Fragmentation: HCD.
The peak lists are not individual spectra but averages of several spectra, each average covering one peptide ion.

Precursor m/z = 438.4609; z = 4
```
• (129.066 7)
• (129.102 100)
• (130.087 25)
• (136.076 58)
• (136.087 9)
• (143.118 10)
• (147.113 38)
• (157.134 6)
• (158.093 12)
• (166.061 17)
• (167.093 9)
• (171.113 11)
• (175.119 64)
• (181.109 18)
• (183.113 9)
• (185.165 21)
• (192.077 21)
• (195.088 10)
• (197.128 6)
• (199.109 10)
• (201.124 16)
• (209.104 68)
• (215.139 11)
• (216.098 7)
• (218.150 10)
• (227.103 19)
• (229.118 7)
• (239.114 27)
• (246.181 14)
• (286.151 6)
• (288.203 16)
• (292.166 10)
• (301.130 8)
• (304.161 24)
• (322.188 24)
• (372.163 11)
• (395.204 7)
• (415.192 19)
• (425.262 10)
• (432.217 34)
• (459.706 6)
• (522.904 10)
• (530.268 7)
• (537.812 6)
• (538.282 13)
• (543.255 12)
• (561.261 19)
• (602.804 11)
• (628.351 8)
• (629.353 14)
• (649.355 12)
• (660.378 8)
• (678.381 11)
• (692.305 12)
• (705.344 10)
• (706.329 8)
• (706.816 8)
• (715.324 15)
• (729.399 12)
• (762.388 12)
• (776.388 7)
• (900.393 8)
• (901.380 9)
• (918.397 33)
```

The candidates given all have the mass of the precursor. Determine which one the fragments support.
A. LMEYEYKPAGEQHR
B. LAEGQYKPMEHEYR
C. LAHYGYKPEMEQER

C, which is LAHYGYKPEMEQER. Matched b and y ions: 1 for A, 2 for B and 12 for C.

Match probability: 99%
Annotation:
175.119 → y1
136.076 → Y immonium
432.217 → y3
918.397 → y7
304.161 → y2
322.188 → b3
561.261 → y4
415.192 → y3-NH3
715.324 → y11++
692.305 → y5
158.093 → y1-NH3
543.255 → y4-H2O
372.163 → int. AHY
705.344 → b6
522.904 → y12+++
901.380 → y7-NH3
706.329 → y11-H2O++
900.393 → y7-H2O
706.816 → y11-NH3++
530.268 → b9++
157.134 → a2
286.151 → y2-H2O
459.706 → y7++